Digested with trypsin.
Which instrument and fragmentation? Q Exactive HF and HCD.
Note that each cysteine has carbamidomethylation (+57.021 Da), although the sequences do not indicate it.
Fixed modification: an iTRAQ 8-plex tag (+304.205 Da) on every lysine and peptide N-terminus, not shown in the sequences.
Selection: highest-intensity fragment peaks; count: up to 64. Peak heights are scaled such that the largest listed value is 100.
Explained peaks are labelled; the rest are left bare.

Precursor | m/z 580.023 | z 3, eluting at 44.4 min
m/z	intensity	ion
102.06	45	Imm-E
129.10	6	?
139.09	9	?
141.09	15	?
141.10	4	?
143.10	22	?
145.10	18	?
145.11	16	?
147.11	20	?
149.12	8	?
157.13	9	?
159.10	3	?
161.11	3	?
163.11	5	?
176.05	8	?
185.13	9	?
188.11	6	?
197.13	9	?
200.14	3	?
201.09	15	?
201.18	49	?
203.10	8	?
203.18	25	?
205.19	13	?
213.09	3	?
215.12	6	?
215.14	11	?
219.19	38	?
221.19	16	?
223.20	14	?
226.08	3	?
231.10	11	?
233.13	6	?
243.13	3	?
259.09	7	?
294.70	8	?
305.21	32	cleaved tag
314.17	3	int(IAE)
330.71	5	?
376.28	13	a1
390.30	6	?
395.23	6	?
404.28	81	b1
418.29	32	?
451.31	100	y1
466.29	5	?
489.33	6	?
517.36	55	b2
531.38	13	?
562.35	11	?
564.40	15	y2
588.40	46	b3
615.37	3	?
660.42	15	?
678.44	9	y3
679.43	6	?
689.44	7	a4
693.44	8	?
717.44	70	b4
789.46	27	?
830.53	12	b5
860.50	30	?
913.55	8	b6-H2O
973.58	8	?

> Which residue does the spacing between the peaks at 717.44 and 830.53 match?
Here the gap is 113.09, a match for leucine or isoleucine (L/I) with its residue mass of 113.08.

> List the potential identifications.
{"VIAELTENLK": "near certain"}

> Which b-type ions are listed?
b1, b2, b3, b4 and b5.

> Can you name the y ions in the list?
y1, y2 and y3.

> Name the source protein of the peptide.
Tritium exchange subunit (MAE_45040, B0JTM3), residues 38 to 47.